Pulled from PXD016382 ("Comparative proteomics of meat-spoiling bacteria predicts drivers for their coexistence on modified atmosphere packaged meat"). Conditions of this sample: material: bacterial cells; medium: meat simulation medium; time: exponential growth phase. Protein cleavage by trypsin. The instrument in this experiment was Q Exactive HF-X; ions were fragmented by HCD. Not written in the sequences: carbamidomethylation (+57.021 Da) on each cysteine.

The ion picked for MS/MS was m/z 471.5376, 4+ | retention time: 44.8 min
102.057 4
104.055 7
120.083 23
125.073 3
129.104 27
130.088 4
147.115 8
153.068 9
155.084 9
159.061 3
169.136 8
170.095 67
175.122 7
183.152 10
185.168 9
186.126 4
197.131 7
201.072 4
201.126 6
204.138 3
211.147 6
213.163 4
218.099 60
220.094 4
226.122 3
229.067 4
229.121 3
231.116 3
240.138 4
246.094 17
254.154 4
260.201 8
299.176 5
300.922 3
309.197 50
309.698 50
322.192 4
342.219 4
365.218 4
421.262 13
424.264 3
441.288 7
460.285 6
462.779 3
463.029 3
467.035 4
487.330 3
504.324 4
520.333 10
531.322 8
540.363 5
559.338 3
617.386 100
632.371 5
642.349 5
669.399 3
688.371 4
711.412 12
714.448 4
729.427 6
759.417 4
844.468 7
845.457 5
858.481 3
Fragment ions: {"147.115": "y(1) +K", "260.201": "y(2) +L", "460.285": "y(4) +AE", "531.322": "y(5) +A", "632.371": "y(6) +T", "729.427": "y(7) +P", "365.218": "y(7)++", "342.219": "b(3) +KNV", "441.288": "b(4) +V", "540.363": "b(5) +V", "669.399": "b(6) +E", "504.324": "b(9)++ +KPI", "129.104": "y(1)-H2O", "130.088": "y(1)-NH3", "711.412": "y(7)-H2O", "858.481": "y(8)-H2O", "226.122": "b(2)-NH3", "424.264": "b(4)-NH3", "617.386": "b(11)-H2O++", "467.035": "precursor-H2O++++", "102.057": "imm(E)", "120.083": "imm(F)"}
Rank 1: KNVVVEKPIFPTAAELK
ID confidence: secure
Formula: C88H147N21O24
Theoretical neutral mass: 1882.0928 Da
Precursor mass error: +15.1 ppm
Protein: Gfo/Idh/MocA family oxidoreductase (BTBSAS_160018, A0A1D2KBP8)
Residues: 90-106
Taxon: Brochothrix thermosphacta
Order not fixed by the main ion series: K1-V3, K7-I9, A14-E15